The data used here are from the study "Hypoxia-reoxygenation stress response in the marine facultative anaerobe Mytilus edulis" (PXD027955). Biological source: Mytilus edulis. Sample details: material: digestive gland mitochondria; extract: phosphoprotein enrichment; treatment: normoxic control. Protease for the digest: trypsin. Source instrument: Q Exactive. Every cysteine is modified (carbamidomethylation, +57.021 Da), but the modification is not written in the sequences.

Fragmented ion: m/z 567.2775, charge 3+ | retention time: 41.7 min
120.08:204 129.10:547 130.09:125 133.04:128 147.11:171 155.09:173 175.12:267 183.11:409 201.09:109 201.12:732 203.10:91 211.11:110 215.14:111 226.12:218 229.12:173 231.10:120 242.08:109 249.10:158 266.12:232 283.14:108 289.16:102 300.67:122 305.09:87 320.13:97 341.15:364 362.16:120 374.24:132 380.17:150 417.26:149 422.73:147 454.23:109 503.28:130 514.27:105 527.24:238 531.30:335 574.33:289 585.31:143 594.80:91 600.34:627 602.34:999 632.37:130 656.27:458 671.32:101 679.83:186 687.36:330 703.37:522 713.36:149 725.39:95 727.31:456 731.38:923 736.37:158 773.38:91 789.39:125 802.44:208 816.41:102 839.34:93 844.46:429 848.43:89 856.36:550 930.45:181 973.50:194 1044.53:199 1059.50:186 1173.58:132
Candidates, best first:
- HQNFEAELEANKNR	very strong
Elemental formula: C71H110N24O25; Precursor error: +1.9 ppm; Share of listed intensity explained: 47%; Bonds covered: 12 of 13; Protein match: SPTA (MEDL_68691, A0A8S3VPY6); Position in protein: 648-661; Protein's organism: Mytilus edulis; Precursor neutral mass: 1698.811 Da; Residues whose order the peaks leave open: H1-Q2
Peak identities:
ion	m/z
Imm-F	120.08
y1	175.12
int(EA)	201.09
b2-NH3	249.10
b2	266.12
y2	289.16
b5-NH3++	320.13
b3-H2O	362.16
b3	380.17
y3	417.26
y7++	422.73
y4-NH3	514.27
b4	527.24
y4	531.30
y5-NH3	585.31
y5	602.34
b5	656.27
y6-H2O	713.36
b6	727.31
y6	731.38
y7	844.46
b7	856.36
y8	973.50
y9	1044.53
y10	1173.58
Probably co-isolated: EVLGNKENESPENIK (3+, m/z 567.29): y1 147.11, b2 229.12, y3 374.24, y4 503.28, y5 600.34, y6 687.36, y7 816.41, y8 930.45